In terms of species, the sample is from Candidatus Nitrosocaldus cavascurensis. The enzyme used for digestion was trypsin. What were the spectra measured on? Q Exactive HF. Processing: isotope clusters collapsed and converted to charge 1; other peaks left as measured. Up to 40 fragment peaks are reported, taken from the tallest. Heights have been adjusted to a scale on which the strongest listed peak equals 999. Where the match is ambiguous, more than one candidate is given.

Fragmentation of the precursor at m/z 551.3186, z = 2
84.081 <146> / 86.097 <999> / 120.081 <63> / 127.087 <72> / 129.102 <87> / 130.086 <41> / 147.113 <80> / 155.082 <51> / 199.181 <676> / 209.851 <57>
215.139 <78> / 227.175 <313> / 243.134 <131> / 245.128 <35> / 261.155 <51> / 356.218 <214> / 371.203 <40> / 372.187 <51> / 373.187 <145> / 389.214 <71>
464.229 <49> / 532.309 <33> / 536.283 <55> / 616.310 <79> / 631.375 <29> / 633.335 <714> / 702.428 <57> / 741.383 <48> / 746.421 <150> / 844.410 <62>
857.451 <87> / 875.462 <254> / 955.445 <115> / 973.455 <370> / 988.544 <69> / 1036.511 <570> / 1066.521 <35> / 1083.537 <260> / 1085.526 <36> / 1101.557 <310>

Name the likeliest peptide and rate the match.
ILELMQNLK
Chance of being right: 98%
Alternative assignments: n/a

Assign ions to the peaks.
147.113: y1 +K; 633.335: y5; 746.421: y6 +L; 875.462: y7 +E; 988.544: y8 +L; 227.175: b2 +IL; 356.218: b3 +E; 129.102: y1-H2O; 130.086: y1-NH3; 616.310: y5-NH3; 857.451: y7-H2O; 199.181: a2; 215.139: int(LE-CO); 243.134: int(LE); 373.187: int(LMQ); 84.081: imm K-NH3; 86.097: imm L/I